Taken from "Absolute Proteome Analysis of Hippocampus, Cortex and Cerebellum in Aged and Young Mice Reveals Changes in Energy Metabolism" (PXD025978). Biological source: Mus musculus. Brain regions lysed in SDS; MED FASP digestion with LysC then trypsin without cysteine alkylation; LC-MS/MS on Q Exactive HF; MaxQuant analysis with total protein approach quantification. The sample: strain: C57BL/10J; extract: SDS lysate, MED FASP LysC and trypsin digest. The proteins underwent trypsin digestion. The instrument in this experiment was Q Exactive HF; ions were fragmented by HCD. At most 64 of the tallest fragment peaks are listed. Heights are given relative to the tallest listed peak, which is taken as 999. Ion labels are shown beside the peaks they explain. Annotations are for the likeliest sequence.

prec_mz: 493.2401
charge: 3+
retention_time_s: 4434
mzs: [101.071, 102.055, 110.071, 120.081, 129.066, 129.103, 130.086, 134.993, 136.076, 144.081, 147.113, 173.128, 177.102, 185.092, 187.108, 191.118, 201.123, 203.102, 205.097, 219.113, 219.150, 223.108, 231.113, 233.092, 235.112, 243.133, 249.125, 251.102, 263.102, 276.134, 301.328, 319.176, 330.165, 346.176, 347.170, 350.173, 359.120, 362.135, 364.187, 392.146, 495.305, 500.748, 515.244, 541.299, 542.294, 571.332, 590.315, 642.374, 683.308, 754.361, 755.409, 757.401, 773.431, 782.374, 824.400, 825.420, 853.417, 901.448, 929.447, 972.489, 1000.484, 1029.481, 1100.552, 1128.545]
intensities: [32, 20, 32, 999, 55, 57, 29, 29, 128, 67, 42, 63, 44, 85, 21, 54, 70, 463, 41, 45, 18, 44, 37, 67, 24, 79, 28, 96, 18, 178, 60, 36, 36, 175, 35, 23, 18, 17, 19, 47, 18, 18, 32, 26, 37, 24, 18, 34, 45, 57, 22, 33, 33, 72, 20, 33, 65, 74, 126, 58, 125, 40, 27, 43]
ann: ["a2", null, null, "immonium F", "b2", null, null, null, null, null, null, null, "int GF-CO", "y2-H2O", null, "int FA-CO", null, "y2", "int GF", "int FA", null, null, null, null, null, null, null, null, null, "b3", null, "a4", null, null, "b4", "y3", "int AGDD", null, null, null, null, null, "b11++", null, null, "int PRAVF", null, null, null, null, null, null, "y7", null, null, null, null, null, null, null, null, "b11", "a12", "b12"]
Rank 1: AGFAGDDAPRAVFPS
ID confidence: 99%
Modifications: none; Chemical formula: C66H96N18O21; Precursor error: -0.9 ppm; Share of listed intensity explained: 51%; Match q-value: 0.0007; Cleavage: one end was not made by the enzyme; Residues the ladder does not order: A1-G2, G5-A8, P9-A11, P14-S15